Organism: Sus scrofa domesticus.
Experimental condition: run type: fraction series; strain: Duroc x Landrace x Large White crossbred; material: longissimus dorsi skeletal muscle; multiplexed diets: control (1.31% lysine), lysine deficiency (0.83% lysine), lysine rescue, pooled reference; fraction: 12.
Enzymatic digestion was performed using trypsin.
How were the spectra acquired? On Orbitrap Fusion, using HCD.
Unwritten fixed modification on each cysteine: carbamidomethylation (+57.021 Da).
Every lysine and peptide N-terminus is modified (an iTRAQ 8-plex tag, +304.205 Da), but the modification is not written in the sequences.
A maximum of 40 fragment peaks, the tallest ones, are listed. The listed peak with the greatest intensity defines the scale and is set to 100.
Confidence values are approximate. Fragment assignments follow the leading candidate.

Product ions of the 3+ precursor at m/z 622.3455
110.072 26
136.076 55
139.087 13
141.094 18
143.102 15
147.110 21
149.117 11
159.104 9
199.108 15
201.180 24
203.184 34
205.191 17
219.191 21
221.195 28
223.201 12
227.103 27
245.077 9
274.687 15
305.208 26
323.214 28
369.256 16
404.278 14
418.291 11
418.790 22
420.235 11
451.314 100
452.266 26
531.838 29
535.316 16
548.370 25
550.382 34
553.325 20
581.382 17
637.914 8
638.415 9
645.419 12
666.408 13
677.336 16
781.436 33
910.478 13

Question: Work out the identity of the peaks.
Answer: 451.314 is y1 | 550.382 is y2 | 553.325 is b2 | 666.408 is b3 | 781.436 is b4 | 910.478 is b5 | 535.316 is b2-H2O | 638.415 is a3 | 136.076 is Y immonium

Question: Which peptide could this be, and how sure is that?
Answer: FTLDEQNYVK
Reliability: 0.99

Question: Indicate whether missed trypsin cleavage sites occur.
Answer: Zero.